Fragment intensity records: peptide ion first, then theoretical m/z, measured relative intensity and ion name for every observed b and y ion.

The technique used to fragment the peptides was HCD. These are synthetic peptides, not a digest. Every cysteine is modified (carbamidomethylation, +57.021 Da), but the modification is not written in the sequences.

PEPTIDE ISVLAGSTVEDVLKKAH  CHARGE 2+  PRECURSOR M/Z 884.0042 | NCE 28
MZ = 156.077; RelativeIntensity = 999; annotation = y1
MZ = 201.123; RelativeIntensity = 212; annotation = b2
MZ = 227.114; RelativeIntensity = 308; annotation = y2
MZ = 300.192; RelativeIntensity = 579; annotation = b3
MZ = 355.209; RelativeIntensity = 276; annotation = y3
MZ = 413.276; RelativeIntensity = 205; annotation = b4
MZ = 483.304; RelativeIntensity = 231; annotation = y4
MZ = 484.313; RelativeIntensity = 137; annotation = b5
MZ = 596.388; RelativeIntensity = 145; annotation = y5
MZ = 613.841; RelativeIntensity = 50; annotation = y11^2+
MZ = 642.351; RelativeIntensity = 221; annotation = y12^2+
MZ = 677.870; RelativeIntensity = 362; annotation = y13^2+
MZ = 695.456; RelativeIntensity = 131; annotation = y6
MZ = 734.412; RelativeIntensity = 691; annotation = y14^2+
MZ = 783.946; RelativeIntensity = 402; annotation = y15^2+
MZ = 806.469; RelativeIntensity = 228; annotation = b16^2+
MZ = 810.483; RelativeIntensity = 220; annotation = y7
MZ = 827.462; RelativeIntensity = 238; annotation = y16^2+
MZ = 939.526; RelativeIntensity = 322; annotation = y8
MZ = 1038.594; RelativeIntensity = 228; annotation = y9
MZ = 1072.552; RelativeIntensity = 103; annotation = b11
MZ = 1139.642; RelativeIntensity = 267; annotation = y10
MZ = 1171.620; RelativeIntensity = 57; annotation = b12
MZ = 1226.674; RelativeIntensity = 224; annotation = y11
MZ = 1283.695; RelativeIntensity = 901; annotation = y12
MZ = 1284.705; RelativeIntensity = 332; annotation = b13
MZ = 1354.733; RelativeIntensity = 666; annotation = y13
MZ = 1467.817; RelativeIntensity = 148; annotation = y14
MZ = 1540.895; RelativeIntensity = 90; annotation = b15
MZ = 1611.932; RelativeIntensity = 169; annotation = b16

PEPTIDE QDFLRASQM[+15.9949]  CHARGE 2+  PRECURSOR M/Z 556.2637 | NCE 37
MZ = 166.053; RelativeIntensity = 999; annotation = y1
MZ = 244.093; RelativeIntensity = 263; annotation = b2
MZ = 294.112; RelativeIntensity = 54; annotation = y2
MZ = 381.144; RelativeIntensity = 29; annotation = y3
MZ = 391.161; RelativeIntensity = 110; annotation = b3
MZ = 409.711; RelativeIntensity = 34; annotation = b7^2+
MZ = 452.181; RelativeIntensity = 14; annotation = y4
MZ = 473.741; RelativeIntensity = 103; annotation = b8^2+
MZ = 608.282; RelativeIntensity = 276; annotation = y5
MZ = 660.346; RelativeIntensity = 73; annotation = b5
MZ = 721.366; RelativeIntensity = 283; annotation = y6
MZ = 731.383; RelativeIntensity = 53; annotation = b6
MZ = 818.416; RelativeIntensity = 248; annotation = b7
MZ = 868.435; RelativeIntensity = 285; annotation = y7
MZ = 946.474; RelativeIntensity = 92; annotation = b8
MZ = 983.461; RelativeIntensity = 128; annotation = y8

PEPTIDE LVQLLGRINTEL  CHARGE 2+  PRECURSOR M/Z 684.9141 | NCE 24
MZ = 132.102; RelativeIntensity = 61; annotation = y1
MZ = 213.160; RelativeIntensity = 281; annotation = b2
MZ = 261.145; RelativeIntensity = 122; annotation = y2
MZ = 341.218; RelativeIntensity = 751; annotation = b3
MZ = 362.192; RelativeIntensity = 136; annotation = y3
MZ = 454.302; RelativeIntensity = 512; annotation = b4
MZ = 476.235; RelativeIntensity = 93; annotation = y4
MZ = 554.846; RelativeIntensity = 152; annotation = b10^2+
MZ = 567.386; RelativeIntensity = 316; annotation = b5
MZ = 578.838; RelativeIntensity = 382; annotation = y10^2+
MZ = 589.319; RelativeIntensity = 38; annotation = y5
MZ = 619.367; RelativeIntensity = 184; annotation = b11^2+
MZ = 624.408; RelativeIntensity = 27; annotation = b6
MZ = 628.372; RelativeIntensity = 57; annotation = y11^2+
MZ = 745.420; RelativeIntensity = 85; annotation = y6
MZ = 780.509; RelativeIntensity = 111; annotation = b7
MZ = 802.442; RelativeIntensity = 999; annotation = y7
MZ = 893.593; RelativeIntensity = 237; annotation = b8
MZ = 915.526; RelativeIntensity = 595; annotation = y8
MZ = 1007.636; RelativeIntensity = 218; annotation = b9
MZ = 1028.610; RelativeIntensity = 411; annotation = y9
MZ = 1108.684; RelativeIntensity = 189; annotation = b10
MZ = 1156.668; RelativeIntensity = 292; annotation = y10
MZ = 1237.726; RelativeIntensity = 50; annotation = b11
MZ = 1255.737; RelativeIntensity = 14; annotation = y11

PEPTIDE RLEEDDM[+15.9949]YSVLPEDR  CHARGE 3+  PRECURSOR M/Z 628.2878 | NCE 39
MZ = 175.119; RelativeIntensity = 441; annotation = y1
MZ = 258.624; RelativeIntensity = 129; annotation = y4^2+
MZ = 270.192; RelativeIntensity = 66; annotation = b2
MZ = 290.146; RelativeIntensity = 316; annotation = y2
MZ = 399.235; RelativeIntensity = 118; annotation = b3
MZ = 419.188; RelativeIntensity = 104; annotation = y3
MZ = 453.187; RelativeIntensity = 12; annotation = b7^2+
MZ = 516.241; RelativeIntensity = 780; annotation = y4
MZ = 629.325; RelativeIntensity = 379; annotation = y5
MZ = 643.305; RelativeIntensity = 242; annotation = b5
MZ = 728.394; RelativeIntensity = 264; annotation = y6
MZ = 758.332; RelativeIntensity = 999; annotation = b6
MZ = 815.426; RelativeIntensity = 259; annotation = y7
MZ = 905.367; RelativeIntensity = 324; annotation = b7
MZ = 978.489; RelativeIntensity = 81; annotation = y8
MZ = 1068.430; RelativeIntensity = 36; annotation = b8
MZ = 1155.462; RelativeIntensity = 19; annotation = b9
MZ = 1254.531; RelativeIntensity = 19; annotation = b10

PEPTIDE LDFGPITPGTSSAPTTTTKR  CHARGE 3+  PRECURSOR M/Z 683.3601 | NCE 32
MZ = 175.119; RelativeIntensity = 118; annotation = y1
MZ = 229.118; RelativeIntensity = 272; annotation = b2
MZ = 402.732; RelativeIntensity = 251; annotation = y7^2+
MZ = 433.208; RelativeIntensity = 24; annotation = b4
MZ = 575.807; RelativeIntensity = 19; annotation = y11^2+
MZ = 604.318; RelativeIntensity = 35; annotation = y12^2+
MZ = 606.357; RelativeIntensity = 90; annotation = y5
MZ = 643.345; RelativeIntensity = 32; annotation = b6
MZ = 652.844; RelativeIntensity = 999; annotation = y13^2+
MZ = 703.368; RelativeIntensity = 504; annotation = y14^2+
MZ = 707.405; RelativeIntensity = 63; annotation = y6
MZ = 744.393; RelativeIntensity = 141; annotation = b7
MZ = 759.910; RelativeIntensity = 29; annotation = y15^2+
MZ = 804.457; RelativeIntensity = 680; annotation = y7
MZ = 808.436; RelativeIntensity = 203; annotation = y16^2+
MZ = 836.947; RelativeIntensity = 242; annotation = y17^2+
MZ = 875.495; RelativeIntensity = 115; annotation = y8
MZ = 910.481; RelativeIntensity = 40; annotation = y18^2+
MZ = 962.527; RelativeIntensity = 119; annotation = y9
MZ = 1049.559; RelativeIntensity = 99; annotation = y10
MZ = 1207.628; RelativeIntensity = 62; annotation = y12
MZ = 1304.680; RelativeIntensity = 398; annotation = y13

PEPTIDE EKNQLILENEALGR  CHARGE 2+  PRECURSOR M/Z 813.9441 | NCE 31
MZ = 175.119; RelativeIntensity = 221; annotation = y1
MZ = 232.140; RelativeIntensity = 118; annotation = y2
MZ = 258.145; RelativeIntensity = 241; annotation = b2
MZ = 345.224; RelativeIntensity = 19; annotation = y3
MZ = 372.188; RelativeIntensity = 91; annotation = b3
MZ = 416.262; RelativeIntensity = 99; annotation = y4
MZ = 500.246; RelativeIntensity = 65; annotation = b4
MZ = 545.304; RelativeIntensity = 31; annotation = y5
MZ = 613.330; RelativeIntensity = 86; annotation = b5
MZ = 659.347; RelativeIntensity = 205; annotation = y6
MZ = 726.414; RelativeIntensity = 99; annotation = b6
MZ = 749.423; RelativeIntensity = 110; annotation = y13^2+
MZ = 788.390; RelativeIntensity = 354; annotation = y7
MZ = 839.499; RelativeIntensity = 32; annotation = b7
MZ = 901.474; RelativeIntensity = 999; annotation = y8
MZ = 1014.558; RelativeIntensity = 780; annotation = y9
MZ = 1127.642; RelativeIntensity = 398; annotation = y10
MZ = 1211.627; RelativeIntensity = 20; annotation = b10
MZ = 1255.700; RelativeIntensity = 216; annotation = y11
MZ = 1369.743; RelativeIntensity = 306; annotation = y12

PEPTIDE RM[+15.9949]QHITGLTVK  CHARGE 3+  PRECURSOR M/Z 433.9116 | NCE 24
MZ = 147.113; RelativeIntensity = 263; annotation = y1
MZ = 246.181; RelativeIntensity = 61; annotation = y2
MZ = 285.134; RelativeIntensity = 434; annotation = b4^2+
MZ = 341.676; RelativeIntensity = 334; annotation = b5^2+
MZ = 366.237; RelativeIntensity = 63; annotation = y7^2+
MZ = 392.200; RelativeIntensity = 113; annotation = b6^2+
MZ = 420.711; RelativeIntensity = 86; annotation = b7^2+
MZ = 432.202; RelativeIntensity = 57; annotation = b3
MZ = 477.253; RelativeIntensity = 177; annotation = b8^2+
MZ = 517.334; RelativeIntensity = 154; annotation = y5
MZ = 527.777; RelativeIntensity = 252; annotation = b9^2+
MZ = 569.261; RelativeIntensity = 628; annotation = b4
MZ = 577.311; RelativeIntensity = 109; annotation = b10^2+
MZ = 618.382; RelativeIntensity = 999; annotation = y6
MZ = 682.345; RelativeIntensity = 50; annotation = b5
MZ = 731.466; RelativeIntensity = 218; annotation = y7

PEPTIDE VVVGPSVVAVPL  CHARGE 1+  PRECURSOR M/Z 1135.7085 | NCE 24
MZ = 199.144; RelativeIntensity = 2; annotation = b2
MZ = 229.155; RelativeIntensity = 9; annotation = y2
MZ = 298.213; RelativeIntensity = 4; annotation = b3
MZ = 328.223; RelativeIntensity = 2; annotation = y3
MZ = 355.234; RelativeIntensity = 7; annotation = b4
MZ = 452.287; RelativeIntensity = 4; annotation = b5
MZ = 498.329; RelativeIntensity = 2; annotation = y5
MZ = 539.319; RelativeIntensity = 108; annotation = b6
MZ = 597.397; RelativeIntensity = 2; annotation = y6
MZ = 638.387; RelativeIntensity = 174; annotation = b7
MZ = 737.456; RelativeIntensity = 145; annotation = b8
MZ = 781.482; RelativeIntensity = 7; annotation = y8
MZ = 808.493; RelativeIntensity = 716; annotation = b9
MZ = 838.503; RelativeIntensity = 15; annotation = y9
MZ = 907.561; RelativeIntensity = 999; annotation = b10
MZ = 937.572; RelativeIntensity = 7; annotation = y10
MZ = 1004.614; RelativeIntensity = 8; annotation = b11

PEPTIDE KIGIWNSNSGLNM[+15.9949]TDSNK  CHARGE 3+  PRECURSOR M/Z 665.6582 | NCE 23
MZ = 147.113; RelativeIntensity = 123; annotation = y1
MZ = 242.186; RelativeIntensity = 30; annotation = b2
MZ = 261.156; RelativeIntensity = 42; annotation = y2
MZ = 348.188; RelativeIntensity = 143; annotation = y3
MZ = 356.153; RelativeIntensity = 80; annotation = y6^2+
MZ = 412.292; RelativeIntensity = 201; annotation = b4
MZ = 413.174; RelativeIntensity = 428; annotation = y7^2+
MZ = 457.248; RelativeIntensity = 30; annotation = b8^2+
MZ = 463.215; RelativeIntensity = 159; annotation = y4
MZ = 469.716; RelativeIntensity = 132; annotation = y8^2+
MZ = 498.227; RelativeIntensity = 127; annotation = y9^2+
MZ = 500.764; RelativeIntensity = 181; annotation = b9^2+
MZ = 529.275; RelativeIntensity = 40; annotation = b10^2+
MZ = 541.743; RelativeIntensity = 197; annotation = y10^2+
MZ = 564.262; RelativeIntensity = 380; annotation = y5
MZ = 585.817; RelativeIntensity = 205; annotation = b11^2+
MZ = 598.371; RelativeIntensity = 45; annotation = b5
MZ = 598.764; RelativeIntensity = 41; annotation = y11^2+
MZ = 642.838; RelativeIntensity = 95; annotation = b12^2+
MZ = 711.298; RelativeIntensity = 299; annotation = y6
MZ = 712.414; RelativeIntensity = 102; annotation = b6
MZ = 716.356; RelativeIntensity = 181; annotation = b13^2+
MZ = 792.341; RelativeIntensity = 44; annotation = y14^2+
MZ = 799.446; RelativeIntensity = 80; annotation = b7
MZ = 825.341; RelativeIntensity = 999; annotation = y7
MZ = 867.909; RelativeIntensity = 35; annotation = b16^2+
MZ = 913.489; RelativeIntensity = 169; annotation = b8
MZ = 938.425; RelativeIntensity = 126; annotation = y8
MZ = 995.446; RelativeIntensity = 255; annotation = y9
MZ = 1000.521; RelativeIntensity = 109; annotation = b9
MZ = 1057.542; RelativeIntensity = 263; annotation = b10
MZ = 1082.478; RelativeIntensity = 113; annotation = y10
MZ = 1170.627; RelativeIntensity = 143; annotation = b11

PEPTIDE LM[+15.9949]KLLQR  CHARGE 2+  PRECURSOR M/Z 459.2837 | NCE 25
MZ = 175.119; RelativeIntensity = 111; annotation = y1
MZ = 261.127; RelativeIntensity = 320; annotation = b2
MZ = 303.178; RelativeIntensity = 84; annotation = y2
MZ = 329.224; RelativeIntensity = 153; annotation = y5^2+
MZ = 389.222; RelativeIntensity = 54; annotation = b3
MZ = 402.742; RelativeIntensity = 511; annotation = y6^2+
MZ = 416.262; RelativeIntensity = 257; annotation = y3
MZ = 502.306; RelativeIntensity = 74; annotation = b4
MZ = 529.346; RelativeIntensity = 450; annotation = y4
MZ = 615.390; RelativeIntensity = 24; annotation = b5
MZ = 657.441; RelativeIntensity = 999; annotation = y5
MZ = 743.448; RelativeIntensity = 17; annotation = b6
MZ = 804.476; RelativeIntensity = 55; annotation = y6

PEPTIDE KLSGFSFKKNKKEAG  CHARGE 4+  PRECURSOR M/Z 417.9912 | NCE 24
MZ = 147.076; RelativeIntensity = 39; annotation = y2
MZ = 242.186; RelativeIntensity = 32; annotation = b2
MZ = 266.658; RelativeIntensity = 10; annotation = y5^2+
MZ = 267.158; RelativeIntensity = 7; annotation = b5^2+
MZ = 276.119; RelativeIntensity = 14; annotation = y3
MZ = 301.519; RelativeIntensity = 7; annotation = y8^3+
MZ = 310.674; RelativeIntensity = 11; annotation = b6^2+
MZ = 323.680; RelativeIntensity = 43; annotation = y6^2+
MZ = 329.218; RelativeIntensity = 14; annotation = b3
MZ = 350.542; RelativeIntensity = 85; annotation = y9^3+
MZ = 379.552; RelativeIntensity = 365; annotation = y10^3+
MZ = 379.885; RelativeIntensity = 191; annotation = b10^3+
MZ = 386.240; RelativeIntensity = 299; annotation = b4
MZ = 387.727; RelativeIntensity = 53; annotation = y7^2+
MZ = 404.214; RelativeIntensity = 67; annotation = y4
MZ = 422.584; RelativeIntensity = 30; annotation = b11^3+
MZ = 428.575; RelativeIntensity = 100; annotation = y11^3+
MZ = 447.582; RelativeIntensity = 85; annotation = y12^3+
MZ = 448.255; RelativeIntensity = 18; annotation = b8^2+
MZ = 451.775; RelativeIntensity = 283; annotation = y8^2+
MZ = 465.282; RelativeIntensity = 10; annotation = b12^3+
MZ = 476.593; RelativeIntensity = 712; annotation = y13^3+
MZ = 508.296; RelativeIntensity = 105; annotation = b13^3+
MZ = 512.303; RelativeIntensity = 22; annotation = b9^2+
MZ = 514.288; RelativeIntensity = 615; annotation = y14^3+
MZ = 525.309; RelativeIntensity = 473; annotation = y9^2+
MZ = 531.975; RelativeIntensity = 78; annotation = b14^3+
MZ = 532.309; RelativeIntensity = 108; annotation = y5
MZ = 533.308; RelativeIntensity = 154; annotation = b5
MZ = 568.825; RelativeIntensity = 999; annotation = y10^2+
MZ = 569.324; RelativeIntensity = 508; annotation = b10^2+
MZ = 620.340; RelativeIntensity = 32; annotation = b6
MZ = 633.372; RelativeIntensity = 37; annotation = b11^2+
MZ = 642.359; RelativeIntensity = 104; annotation = y11^2+
MZ = 646.352; RelativeIntensity = 28; annotation = y6
MZ = 670.870; RelativeIntensity = 302; annotation = y12^2+
MZ = 714.386; RelativeIntensity = 391; annotation = y13^2+
MZ = 774.447; RelativeIntensity = 43; annotation = y7
MZ = 902.542; RelativeIntensity = 7; annotation = y8